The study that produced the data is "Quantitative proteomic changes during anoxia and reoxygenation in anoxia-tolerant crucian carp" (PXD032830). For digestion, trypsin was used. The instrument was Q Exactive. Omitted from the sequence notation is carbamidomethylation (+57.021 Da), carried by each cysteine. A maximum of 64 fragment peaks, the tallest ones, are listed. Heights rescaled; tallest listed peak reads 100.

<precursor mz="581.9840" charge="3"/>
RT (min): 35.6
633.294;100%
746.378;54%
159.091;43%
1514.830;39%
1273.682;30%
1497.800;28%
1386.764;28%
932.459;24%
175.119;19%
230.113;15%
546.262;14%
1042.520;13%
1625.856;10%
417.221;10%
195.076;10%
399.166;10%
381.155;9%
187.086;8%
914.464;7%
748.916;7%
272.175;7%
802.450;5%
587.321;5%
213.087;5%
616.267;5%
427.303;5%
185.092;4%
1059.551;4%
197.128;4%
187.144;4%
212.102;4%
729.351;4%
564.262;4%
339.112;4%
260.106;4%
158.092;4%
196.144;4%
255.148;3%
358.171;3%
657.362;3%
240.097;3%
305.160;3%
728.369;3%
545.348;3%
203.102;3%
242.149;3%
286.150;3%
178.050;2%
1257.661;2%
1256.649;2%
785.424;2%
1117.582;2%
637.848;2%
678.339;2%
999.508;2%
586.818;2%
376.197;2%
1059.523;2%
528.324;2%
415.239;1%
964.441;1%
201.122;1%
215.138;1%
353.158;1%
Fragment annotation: y1 175.119, y4 545.348, y6 802.450, y8 1059.551, y9++ 586.818, y10 1273.682, y11 1386.764, y12 1514.830, b2 230.113, b3 358.171, y1-NH3 158.092, y3-NH3 415.239, y4-NH3 528.324, y5-NH3 657.362, y7-NH3 914.464, y8-NH3 1042.520, y10-NH3 1256.649, y12-NH3 1497.800, y12-H2O++ 748.916, y13-NH3 1625.856, b2-H2O 212.102, b2-NH3 213.087, y10-NH3 iso1 1257.661
Best match: TQQITLQEQEITRR (99%)
PTMs: none
Molecular formula: C72H126N24O26
Calculated monoisotopic mass: 1742.9275 Da
Mass error: +1.5 ppm
Backbone bonds with an ion: 8 of 13
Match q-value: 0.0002
Stretches of unproven order: T1-Q2, Q7-E8, Q9-E10, I11-R13